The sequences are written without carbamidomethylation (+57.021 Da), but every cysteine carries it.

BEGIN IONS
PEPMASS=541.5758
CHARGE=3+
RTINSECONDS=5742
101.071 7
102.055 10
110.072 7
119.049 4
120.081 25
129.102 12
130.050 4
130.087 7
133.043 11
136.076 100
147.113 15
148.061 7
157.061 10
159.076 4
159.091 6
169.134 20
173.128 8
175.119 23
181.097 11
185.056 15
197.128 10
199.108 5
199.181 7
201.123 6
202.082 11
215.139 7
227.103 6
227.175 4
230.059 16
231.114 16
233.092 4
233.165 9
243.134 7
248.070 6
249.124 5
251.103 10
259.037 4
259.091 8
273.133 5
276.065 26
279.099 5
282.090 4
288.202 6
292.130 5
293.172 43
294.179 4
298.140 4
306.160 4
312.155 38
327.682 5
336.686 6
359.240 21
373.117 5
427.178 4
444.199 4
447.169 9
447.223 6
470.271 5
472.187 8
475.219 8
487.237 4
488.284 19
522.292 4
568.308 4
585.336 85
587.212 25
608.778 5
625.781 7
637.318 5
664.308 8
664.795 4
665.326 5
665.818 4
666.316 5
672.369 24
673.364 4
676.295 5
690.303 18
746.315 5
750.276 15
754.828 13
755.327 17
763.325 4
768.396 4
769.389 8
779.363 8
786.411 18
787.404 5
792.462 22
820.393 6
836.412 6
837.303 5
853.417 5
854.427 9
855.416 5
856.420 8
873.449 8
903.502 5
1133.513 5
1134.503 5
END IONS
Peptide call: CDPVDYSNSPEALR
Estimated probability: 99%
Alternatives: none
Modifications: only the fixed ones
Theoretical neutral mass: 1621.7042 Da
Precursor error: +0.8 ppm
Matched intensity: 59%
Neutral mass: 1621.706 Da
Order not fixed by the main ion series: C1-D2
Marked peaks:
136.076: immonium Y
585.336: y5
293.172: y5++
312.155: int(DPV)
276.065: b2
587.212: b5
672.369: y6
175.119: y1
359.240: y3
169.134: int(PV-CO)
488.284: y4
786.411: y7
750.276: b6
202.082: int(SN)
133.043: a1
197.128: int(PV)
251.103: int(YS)
102.055: immonium E
769.389: y7-NH3
873.449: y8
856.420: y8-NH3
475.219: int(PVDY)
472.187: b4
288.202: y2
227.103: int(PE)
336.686: y6++
248.070: a2
470.271: y4-H2O
199.108: int(PE-CO)
373.117: b3
1134.503: y10-NH3
665.326: y12-H2O++
279.099: int(DY)
327.682: y6-H2O++
1133.513: y10-H2O
676.295: int(PVDYSN)
666.316: y12-NH3++ 13C
837.303: b7
298.140: int(PEA)
665.818: y12-NH3++
768.396: y7-H2O
568.308: y5-NH3
233.092: int(YS-H2O)

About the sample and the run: organism=Homo sapiens. Conditions of this sample: material: colorectal tissue, microdissected cells (FFPE); clinical group: cancer. The digesting enzyme was trypsin. Fragment ions were generated by HCD.